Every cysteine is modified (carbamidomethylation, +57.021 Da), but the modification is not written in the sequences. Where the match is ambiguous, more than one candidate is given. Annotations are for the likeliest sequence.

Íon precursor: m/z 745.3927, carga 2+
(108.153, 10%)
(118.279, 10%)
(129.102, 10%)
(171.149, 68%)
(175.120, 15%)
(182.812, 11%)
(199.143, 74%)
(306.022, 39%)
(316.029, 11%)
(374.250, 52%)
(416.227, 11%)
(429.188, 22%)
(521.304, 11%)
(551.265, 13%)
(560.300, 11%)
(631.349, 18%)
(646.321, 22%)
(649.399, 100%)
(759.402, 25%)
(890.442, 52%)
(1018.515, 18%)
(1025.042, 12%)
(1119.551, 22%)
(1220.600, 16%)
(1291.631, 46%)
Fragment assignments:
y1-H2O: 129.102
a2: 171.149
b2: 199.143
y3: 374.250
y6: 631.349
y12++: 646.321
y7: 759.402
y8: 890.442
y9: 1018.515
y10: 1119.551
y11: 1220.600
y12: 1291.631
Ranking:
- VVATTQMQAADARK | secure, 99%
PTMs: none; Calculated mass: 1488.7719 Da; Bonds covered: 8 of 13; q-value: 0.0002; Order taken from the database: A9-D11, A12-K14

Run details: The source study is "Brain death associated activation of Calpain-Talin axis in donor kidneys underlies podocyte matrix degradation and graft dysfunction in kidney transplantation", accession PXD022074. Organism(s): Homo sapiens. Conditions of this sample: run type: fraction series; material: kidney cortex biopsy, pooled; fraction: gel slice 14. For digestion, trypsin was used. Data were collected on Q Exactive HF.